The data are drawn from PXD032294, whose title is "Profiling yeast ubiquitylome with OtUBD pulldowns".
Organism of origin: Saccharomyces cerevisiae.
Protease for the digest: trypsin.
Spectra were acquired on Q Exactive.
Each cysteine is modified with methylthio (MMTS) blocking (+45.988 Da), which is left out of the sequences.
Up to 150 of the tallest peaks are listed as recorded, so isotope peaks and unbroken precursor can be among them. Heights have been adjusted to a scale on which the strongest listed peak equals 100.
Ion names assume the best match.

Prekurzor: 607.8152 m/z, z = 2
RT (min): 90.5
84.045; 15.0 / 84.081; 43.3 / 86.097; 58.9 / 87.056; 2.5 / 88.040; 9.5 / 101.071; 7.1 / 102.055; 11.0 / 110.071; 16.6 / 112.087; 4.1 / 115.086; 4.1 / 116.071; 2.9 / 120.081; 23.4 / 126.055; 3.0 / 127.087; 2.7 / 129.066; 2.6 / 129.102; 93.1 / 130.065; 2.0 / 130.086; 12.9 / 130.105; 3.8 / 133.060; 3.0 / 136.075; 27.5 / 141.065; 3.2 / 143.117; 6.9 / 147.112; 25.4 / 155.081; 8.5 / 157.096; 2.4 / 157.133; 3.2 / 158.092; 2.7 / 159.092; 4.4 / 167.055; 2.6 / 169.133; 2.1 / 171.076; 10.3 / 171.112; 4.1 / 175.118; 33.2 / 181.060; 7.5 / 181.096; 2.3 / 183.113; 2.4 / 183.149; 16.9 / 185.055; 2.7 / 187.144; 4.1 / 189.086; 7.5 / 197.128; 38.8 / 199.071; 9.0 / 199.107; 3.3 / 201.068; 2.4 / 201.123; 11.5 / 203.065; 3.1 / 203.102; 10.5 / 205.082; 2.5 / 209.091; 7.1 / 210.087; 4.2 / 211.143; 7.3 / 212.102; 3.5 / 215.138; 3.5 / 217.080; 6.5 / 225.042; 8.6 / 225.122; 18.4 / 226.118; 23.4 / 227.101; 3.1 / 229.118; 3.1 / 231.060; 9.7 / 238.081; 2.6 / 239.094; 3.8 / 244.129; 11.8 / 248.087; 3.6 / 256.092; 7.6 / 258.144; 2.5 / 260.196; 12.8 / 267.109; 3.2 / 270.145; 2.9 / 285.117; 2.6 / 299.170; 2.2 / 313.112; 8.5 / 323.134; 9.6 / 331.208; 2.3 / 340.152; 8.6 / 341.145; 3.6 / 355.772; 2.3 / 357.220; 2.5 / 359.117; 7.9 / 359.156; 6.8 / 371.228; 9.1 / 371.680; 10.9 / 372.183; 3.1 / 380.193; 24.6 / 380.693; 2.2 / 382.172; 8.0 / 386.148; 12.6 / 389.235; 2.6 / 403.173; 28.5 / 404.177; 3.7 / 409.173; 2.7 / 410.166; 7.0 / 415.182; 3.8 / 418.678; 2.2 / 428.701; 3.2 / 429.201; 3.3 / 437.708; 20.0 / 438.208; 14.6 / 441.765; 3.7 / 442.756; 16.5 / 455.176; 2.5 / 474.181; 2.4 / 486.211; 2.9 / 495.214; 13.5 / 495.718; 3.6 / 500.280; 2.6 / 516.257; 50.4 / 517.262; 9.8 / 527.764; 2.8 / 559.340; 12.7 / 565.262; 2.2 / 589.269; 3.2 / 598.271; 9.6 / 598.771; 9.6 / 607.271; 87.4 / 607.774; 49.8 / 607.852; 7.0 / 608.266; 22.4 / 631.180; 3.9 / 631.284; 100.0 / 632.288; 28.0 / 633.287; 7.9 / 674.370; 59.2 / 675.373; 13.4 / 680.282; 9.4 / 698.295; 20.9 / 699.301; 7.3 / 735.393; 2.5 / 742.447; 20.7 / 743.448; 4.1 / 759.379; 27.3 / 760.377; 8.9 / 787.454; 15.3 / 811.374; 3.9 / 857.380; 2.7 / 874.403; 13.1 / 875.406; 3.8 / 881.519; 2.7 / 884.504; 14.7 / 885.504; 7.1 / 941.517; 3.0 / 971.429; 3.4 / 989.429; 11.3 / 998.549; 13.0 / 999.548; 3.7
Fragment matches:
147.112 y1 +K
260.196 y2 +I
389.235 y3 +E
559.340 y5 +GI
674.370 y6 +N(+0.98)
787.454 y7 +L
884.504 y8 +P
442.756 y8^2
941.517 y9 +G
998.549 y10 +G
217.080 b2 +ES
129.102 y1-H2O
130.086 y1-NH3
371.228 y3-H2O
199.071 b2-H2O
256.092 b3-H2O
313.112 b4-H2O
410.166 b5-H2O
102.055 a1
189.086 a2
212.102 internal GGP
415.182 internal N(+0.98)GIE
84.045 imm E-H2O
84.081 imm K-NH3
86.097 imm L/I
130.105 y1-H2O iso1
675.373 y6 iso1
885.504 y8 iso1
999.548 y10 iso1
Proposed peptides: {"ESGGPLN(+0.98)GIEIK": "secure"}
PTMs: deamidation on N7
Calculated mass: 1213.6190 Da
Matched intensity: 30%
Bond coverage: 9 of 11
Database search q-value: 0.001
Organism: Saccharomyces cerevisiae